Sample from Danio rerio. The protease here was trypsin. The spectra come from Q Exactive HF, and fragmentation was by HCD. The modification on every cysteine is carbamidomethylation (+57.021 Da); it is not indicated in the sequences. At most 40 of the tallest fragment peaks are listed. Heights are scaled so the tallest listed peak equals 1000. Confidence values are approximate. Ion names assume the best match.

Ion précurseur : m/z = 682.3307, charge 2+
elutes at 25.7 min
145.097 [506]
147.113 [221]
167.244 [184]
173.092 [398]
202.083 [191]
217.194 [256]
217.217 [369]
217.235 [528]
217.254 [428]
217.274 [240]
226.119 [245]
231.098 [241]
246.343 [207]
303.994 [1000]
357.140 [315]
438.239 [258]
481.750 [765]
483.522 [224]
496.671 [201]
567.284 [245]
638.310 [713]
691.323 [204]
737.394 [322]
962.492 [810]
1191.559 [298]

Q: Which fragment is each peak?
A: 147.11 -> y1, 438.24 -> y3, 567.28 -> y4, 638.31 -> y5, 737.39 -> y6, 962.49 -> y8, 481.75 -> y8^2, 1191.56 -> y10, 173.09 -> b2, 145.10 -> a2, 226.12 -> int(PQ)

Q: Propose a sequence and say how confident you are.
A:
1. TADNPQVAEYQK (confidence 99%)